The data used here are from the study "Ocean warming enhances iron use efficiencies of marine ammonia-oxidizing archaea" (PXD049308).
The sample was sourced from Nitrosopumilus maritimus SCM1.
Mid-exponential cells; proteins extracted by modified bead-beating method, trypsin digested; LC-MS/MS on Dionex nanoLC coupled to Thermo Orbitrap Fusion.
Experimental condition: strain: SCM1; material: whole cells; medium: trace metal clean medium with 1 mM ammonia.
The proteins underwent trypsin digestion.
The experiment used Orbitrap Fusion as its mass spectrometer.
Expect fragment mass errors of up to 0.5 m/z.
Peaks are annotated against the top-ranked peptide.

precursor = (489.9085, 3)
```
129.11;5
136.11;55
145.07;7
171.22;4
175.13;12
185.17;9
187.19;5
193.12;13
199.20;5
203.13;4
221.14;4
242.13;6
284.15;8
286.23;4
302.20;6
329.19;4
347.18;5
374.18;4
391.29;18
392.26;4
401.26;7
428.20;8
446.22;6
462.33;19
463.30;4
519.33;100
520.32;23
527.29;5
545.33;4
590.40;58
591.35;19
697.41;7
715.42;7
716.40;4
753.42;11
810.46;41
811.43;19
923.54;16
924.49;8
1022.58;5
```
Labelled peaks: 136.11 Imm-Y, 145.07 b2, 175.13 y1, 242.13 b3-18, 286.23 y2-18, 329.19 b4-18, 347.18 b4, 374.18 y3-17, 391.29 y3, 392.26 y3 13C, 428.20 b5-18, 446.22 b5, 462.33 y4, 463.30 y4 13C, 519.33 y5, 520.32 y5 13C, 527.29 b6-18, 545.33 b6, 590.40 y6, 591.35 y6 13C, 715.42 b8, 716.40 b8 13C, 753.42 y7, 810.46 y8, 811.43 y8 13C, 923.54 y9, 924.49 y9 13C, 1022.58 y10
Candidates:
#1 GSDSVVLGYAGASER, confident, 99%
Modifications: none | Elemental formula: C61H98N18O24 | Calculated monoisotopic mass: 1466.7001 Da | Precursor error: +2.4 ppm | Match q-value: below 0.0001